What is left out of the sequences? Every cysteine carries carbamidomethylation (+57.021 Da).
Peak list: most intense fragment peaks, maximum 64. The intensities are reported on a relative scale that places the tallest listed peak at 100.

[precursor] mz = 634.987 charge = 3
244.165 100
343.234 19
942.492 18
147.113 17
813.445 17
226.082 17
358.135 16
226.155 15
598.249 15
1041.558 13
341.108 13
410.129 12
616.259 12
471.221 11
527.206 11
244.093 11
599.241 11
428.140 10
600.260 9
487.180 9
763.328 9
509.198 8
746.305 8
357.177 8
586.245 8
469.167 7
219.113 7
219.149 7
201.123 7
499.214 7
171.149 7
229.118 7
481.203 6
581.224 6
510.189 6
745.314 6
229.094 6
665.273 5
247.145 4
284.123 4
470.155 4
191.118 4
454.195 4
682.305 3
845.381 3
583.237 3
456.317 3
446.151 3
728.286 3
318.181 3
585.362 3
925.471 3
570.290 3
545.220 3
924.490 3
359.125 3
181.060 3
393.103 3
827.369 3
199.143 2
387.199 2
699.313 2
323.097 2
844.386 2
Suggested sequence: ENDSVAFVVENNEIVPK
Confidence: secure
PTMs: none
Elemental formula: C83H131N21O30
Theoretical neutral mass: 1901.9371 Da
Matched intensity: 77%
Backbone bonds with an ion: 13 of 16
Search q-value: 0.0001
Order not shown by the fragments: E1-N2, D3-S4
Matched peaks: 147.113 is y1; 171.149 is VV-CO internal; 191.118 is AF-CO internal; 199.143 is VV internal; 201.123 is VE-CO internal; 219.113 is AF internal; 219.149 is FV-CO internal; 226.082 is b2-H2O; 226.155 is y2-H2O; 229.094 is NN internal; 229.118 is VE internal; 244.093 is b2; 244.165 is y2; 247.145 is FV internal; 318.181 is VAF internal; 341.108 is b3-H2O; 343.234 is y3; 357.177 is NEI internal; 358.135 is ENN internal; 428.140 is b4-H2O; 446.151 is b4; 456.317 is y4; 471.221 is NNEI internal; 487.180 is ENNE internal; 527.206 is b5-H2O; 545.220 is b5; 585.362 is y5; 598.249 is b6-H2O; 616.259 is b6; 745.314 is b7-H2O; 746.305 is b7-NH3; 763.328 is b7; 813.445 is y7; 844.386 is b8-H2O; 924.490 is y8-H2O; 925.471 is y8-NH3; 942.492 is y8; 1041.558 is y9

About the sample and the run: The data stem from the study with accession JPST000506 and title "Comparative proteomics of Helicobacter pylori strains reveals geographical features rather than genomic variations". Sample details: organism: Helicobacter pylori. The peptides come from proteins digested with trypsin.